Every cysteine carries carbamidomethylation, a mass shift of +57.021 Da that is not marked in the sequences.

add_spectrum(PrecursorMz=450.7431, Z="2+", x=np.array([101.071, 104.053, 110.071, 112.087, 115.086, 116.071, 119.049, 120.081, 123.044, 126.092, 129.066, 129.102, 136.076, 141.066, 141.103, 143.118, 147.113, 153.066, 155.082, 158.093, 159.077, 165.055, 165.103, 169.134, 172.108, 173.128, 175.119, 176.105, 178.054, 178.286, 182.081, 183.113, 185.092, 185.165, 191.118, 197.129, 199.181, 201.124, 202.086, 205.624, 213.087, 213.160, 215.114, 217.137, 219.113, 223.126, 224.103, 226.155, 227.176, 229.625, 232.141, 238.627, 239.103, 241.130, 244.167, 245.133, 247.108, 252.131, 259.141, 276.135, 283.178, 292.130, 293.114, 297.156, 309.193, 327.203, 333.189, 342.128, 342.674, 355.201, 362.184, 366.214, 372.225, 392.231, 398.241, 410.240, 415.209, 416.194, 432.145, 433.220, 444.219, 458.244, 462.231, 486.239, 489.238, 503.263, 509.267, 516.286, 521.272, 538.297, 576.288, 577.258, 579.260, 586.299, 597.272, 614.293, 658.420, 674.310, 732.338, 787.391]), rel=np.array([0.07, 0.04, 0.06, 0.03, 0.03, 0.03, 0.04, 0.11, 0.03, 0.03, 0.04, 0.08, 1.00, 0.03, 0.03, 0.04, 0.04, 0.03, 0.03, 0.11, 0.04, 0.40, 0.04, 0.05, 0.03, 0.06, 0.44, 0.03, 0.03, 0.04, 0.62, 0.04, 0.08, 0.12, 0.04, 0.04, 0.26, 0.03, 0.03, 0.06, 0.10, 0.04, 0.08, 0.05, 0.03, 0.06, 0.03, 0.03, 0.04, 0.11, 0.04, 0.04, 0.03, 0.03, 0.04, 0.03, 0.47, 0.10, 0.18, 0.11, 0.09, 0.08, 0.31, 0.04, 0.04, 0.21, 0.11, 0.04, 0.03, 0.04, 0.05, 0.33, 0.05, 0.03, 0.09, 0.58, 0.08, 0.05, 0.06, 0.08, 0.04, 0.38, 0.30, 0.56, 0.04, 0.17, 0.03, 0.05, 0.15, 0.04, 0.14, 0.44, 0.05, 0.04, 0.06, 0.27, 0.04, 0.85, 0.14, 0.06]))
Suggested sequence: LLPDETGR
Certainty: almost certain, 99%
Elemental formula: C38H65N11O14 | Error: +0.4 ppm | Matched intensity: 23% | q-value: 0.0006 | Protein match: Coilin (Coil, Q5SU73) | Protein's organism: Mus musculus
Peaks accounted for: 175.119 y1; 232.141 y2; 333.189 y3; 462.231 y4; 577.258 y5; 674.310 y6; 787.391 y7; 227.176 b2; 158.093 y1-NH3; 215.114 y2-NH3; 444.219 y4-H2O; 199.181 a2; 342.128 int PDE; 112.087 imm(R-NH3)

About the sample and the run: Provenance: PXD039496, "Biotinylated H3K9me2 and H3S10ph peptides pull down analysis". The sample was prepared from Mus musculus. Biotinylated peptides bound to streptavidin magnetic beads, incubated with RIPA cell lysate, washed, on-bead trypsin digestion. Recorded for this sample: strain: EGFP-SSC cell line; material: spermatogonial stem cell lysate; treatment: H3S10ph peptide bait; time: 48 h differentiation co-culture; extract: biotin-streptavidin peptide pull-down, on-bead digest. The digest was prepared with trypsin. The instrument used was Orbitrap Fusion Lumos. Charge deconvolution was applied to those fragments whose charge was readable.